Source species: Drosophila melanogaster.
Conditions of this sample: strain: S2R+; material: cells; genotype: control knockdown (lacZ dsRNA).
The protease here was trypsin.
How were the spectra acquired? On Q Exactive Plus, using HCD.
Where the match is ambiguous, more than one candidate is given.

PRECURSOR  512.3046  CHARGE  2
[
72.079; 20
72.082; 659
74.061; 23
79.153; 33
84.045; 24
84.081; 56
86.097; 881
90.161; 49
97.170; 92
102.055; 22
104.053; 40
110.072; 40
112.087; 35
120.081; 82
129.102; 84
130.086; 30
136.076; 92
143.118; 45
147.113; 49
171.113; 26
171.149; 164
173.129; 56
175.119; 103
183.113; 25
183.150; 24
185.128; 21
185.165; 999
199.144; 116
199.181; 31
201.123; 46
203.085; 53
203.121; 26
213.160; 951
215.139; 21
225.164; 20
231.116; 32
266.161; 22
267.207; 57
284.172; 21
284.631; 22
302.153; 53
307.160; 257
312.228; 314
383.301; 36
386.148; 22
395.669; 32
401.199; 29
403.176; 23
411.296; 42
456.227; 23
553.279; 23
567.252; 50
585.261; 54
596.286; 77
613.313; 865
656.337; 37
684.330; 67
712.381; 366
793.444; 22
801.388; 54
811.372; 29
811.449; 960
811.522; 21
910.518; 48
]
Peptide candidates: {"LVVVPIC[+125.0477]R": "99%"}
Elemental formula: C47H82N12O11S | Calculated monoisotopic mass: 1022.5947 Da | Share of listed intensity explained: 80% | Bond coverage: 6 of 7 | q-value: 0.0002 | Taxon: Drosophila melanogaster | Order not fixed by the main ion series: P5-I6
Identified fragments:
| m/z | ion |
|---|---|
| 72.082 | immonium V |
| 86.097 | immonium L/I |
| 112.087 | immonium R-17 |
| 171.149 | int. VV-28 |
| 175.119 | y1 |
| 185.165 | a2 |
| 199.144 | int. VV |
| 213.160 | b2 |
| 307.160 | y4^2 |
| 312.228 | b3 |
| 383.301 | a4 |
| 386.148 | y2-17 |
| 403.176 | y2 |
| 411.296 | b4 |
| 596.286 | y4-17 |
| 613.313 | y4 |
| 712.381 | y5 |
| 811.449 | y6 |
| 910.518 | y7 |